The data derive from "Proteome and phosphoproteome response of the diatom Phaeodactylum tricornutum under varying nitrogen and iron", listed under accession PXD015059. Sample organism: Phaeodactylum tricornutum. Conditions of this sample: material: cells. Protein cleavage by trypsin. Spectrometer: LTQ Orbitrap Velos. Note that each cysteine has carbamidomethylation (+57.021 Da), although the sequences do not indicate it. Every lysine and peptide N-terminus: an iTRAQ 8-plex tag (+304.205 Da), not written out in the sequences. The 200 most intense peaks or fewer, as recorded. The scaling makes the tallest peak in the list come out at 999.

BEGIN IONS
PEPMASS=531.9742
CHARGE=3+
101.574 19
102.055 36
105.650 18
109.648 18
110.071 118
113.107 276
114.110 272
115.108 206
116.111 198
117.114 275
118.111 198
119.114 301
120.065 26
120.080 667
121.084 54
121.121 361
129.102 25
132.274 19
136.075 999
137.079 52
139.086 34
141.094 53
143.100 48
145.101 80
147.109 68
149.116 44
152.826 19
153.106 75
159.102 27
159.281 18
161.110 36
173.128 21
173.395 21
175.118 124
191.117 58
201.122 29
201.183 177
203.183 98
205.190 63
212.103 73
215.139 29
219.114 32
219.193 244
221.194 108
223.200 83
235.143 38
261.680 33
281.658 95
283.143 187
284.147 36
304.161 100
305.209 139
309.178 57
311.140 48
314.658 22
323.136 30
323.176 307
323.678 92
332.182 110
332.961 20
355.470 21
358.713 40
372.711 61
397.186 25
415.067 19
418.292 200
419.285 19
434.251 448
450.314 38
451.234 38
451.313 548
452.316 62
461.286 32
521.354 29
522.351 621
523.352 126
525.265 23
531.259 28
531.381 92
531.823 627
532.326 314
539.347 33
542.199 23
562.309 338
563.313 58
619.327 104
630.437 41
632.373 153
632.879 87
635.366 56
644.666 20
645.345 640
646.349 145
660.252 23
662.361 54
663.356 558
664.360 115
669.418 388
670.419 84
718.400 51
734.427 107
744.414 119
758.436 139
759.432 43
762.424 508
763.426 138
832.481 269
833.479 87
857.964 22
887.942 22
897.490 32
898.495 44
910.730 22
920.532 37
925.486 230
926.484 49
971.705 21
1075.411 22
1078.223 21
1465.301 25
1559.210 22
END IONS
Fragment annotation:
- immonium Y, 136.075
- b3-H2O, 645.345
- y2, 522.351
- b3, 663.356
- y1, 451.313
- b4, 762.424
- b1, 434.251
- y3, 669.418
- reporter, 121.121
- b2, 562.309
- reporter, 119.114
- reporter, 113.107
- reporter, 117.114
- reporter, 114.110
- y4, 832.481
- b5, 925.486
- reporter, 115.108
- reporter, 118.111
- reporter, 116.111
- b3-H2O iso1, 646.349
- intact tag, 305.209
- b4 iso1, 763.426
- y2 iso1, 523.352
- b4-H2O, 744.414
- b3 iso1, 664.360
- a4, 734.427
- y4 iso1, 833.479
- y3 iso1, 670.419
- y1 iso1, 452.316
- b2 iso1, 563.313
- a3, 635.366
- immonium Y iso1, 137.079
- b5 iso1, 926.484
- immonium E, 102.055
- y2++, 261.680
- a5, 897.490
- int(TV), 201.122
- int(TV-CO), 173.128
Putative peptide: EQTVYFAK, very strong, 99%
Modified residues: only the fixed ones; Formula: C60[13C]14H116N16[15N]2O20; Mass error: -1.0 ppm; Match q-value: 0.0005; Protein match: Mitochondrial processing peptidase (PTTT1_LOCUS9758, A0A8J9S0U3); Position in protein: 111-118; Order taken from the database: none